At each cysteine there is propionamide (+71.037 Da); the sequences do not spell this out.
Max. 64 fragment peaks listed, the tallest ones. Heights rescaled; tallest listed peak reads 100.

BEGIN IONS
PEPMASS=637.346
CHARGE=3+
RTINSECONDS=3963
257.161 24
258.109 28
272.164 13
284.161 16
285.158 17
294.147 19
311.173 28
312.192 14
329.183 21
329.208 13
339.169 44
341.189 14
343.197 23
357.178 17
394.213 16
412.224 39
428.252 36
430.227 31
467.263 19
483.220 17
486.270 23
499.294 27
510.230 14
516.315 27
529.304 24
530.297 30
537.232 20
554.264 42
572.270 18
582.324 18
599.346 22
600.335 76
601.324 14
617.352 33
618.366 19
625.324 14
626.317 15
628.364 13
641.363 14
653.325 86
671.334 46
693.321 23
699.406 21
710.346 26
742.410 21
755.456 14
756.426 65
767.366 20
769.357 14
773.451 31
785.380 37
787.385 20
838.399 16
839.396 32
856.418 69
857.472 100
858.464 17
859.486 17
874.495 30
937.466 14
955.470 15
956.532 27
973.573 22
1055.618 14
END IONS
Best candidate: unknown

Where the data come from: The sample was prepared from Homo sapiens. Sample conditions: material: cerebral cortex; clinical group: Alzheimer disease; extract: sarkosyl-insoluble fraction. Cleaved with trypsin. The data come from timsTOF Pro.